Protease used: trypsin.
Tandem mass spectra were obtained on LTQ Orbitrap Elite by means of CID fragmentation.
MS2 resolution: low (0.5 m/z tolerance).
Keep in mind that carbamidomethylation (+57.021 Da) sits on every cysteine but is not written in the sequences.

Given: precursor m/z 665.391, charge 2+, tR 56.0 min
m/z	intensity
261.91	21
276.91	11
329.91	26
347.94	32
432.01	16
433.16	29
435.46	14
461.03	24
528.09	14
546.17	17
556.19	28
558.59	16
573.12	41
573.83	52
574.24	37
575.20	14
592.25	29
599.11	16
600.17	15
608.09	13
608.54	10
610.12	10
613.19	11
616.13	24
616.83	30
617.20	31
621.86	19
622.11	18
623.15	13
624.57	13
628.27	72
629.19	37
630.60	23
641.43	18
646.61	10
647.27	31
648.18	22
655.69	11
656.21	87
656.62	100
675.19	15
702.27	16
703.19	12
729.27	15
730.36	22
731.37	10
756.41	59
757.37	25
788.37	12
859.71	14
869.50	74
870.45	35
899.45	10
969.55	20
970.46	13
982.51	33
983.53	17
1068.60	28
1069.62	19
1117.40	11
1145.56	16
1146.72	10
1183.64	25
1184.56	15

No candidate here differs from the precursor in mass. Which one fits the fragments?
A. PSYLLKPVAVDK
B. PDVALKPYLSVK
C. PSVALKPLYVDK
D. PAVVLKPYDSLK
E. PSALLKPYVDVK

The peptide is PSYLLKPVAVDK (A).

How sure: 0.99
Fragment annotation: precursor-H2O^2+ = 656.62; y8 = 869.50; y6 = 628.27; y7 = 756.41; y10^2+ = 573.83; y6 iso1 = 629.19; y8 iso1 = 870.45; y9 = 982.51; b3 = 347.94; y11^2+ = 617.20; a4 = 433.16; b5-H2O = 556.19; b10 = 1068.60; y7 iso1 = 757.37; b11 = 1183.64; b4 = 461.03; y2 = 261.91; b9 = 969.55; b10 iso1 = 1069.62; y9 iso1 = 983.53; a5 = 546.17; b6 = 702.27; y10 = 1145.56; b11 iso1 = 1184.56; y8^2+ = 435.46; b9 iso1 = 970.46; y10 iso1 = 1146.72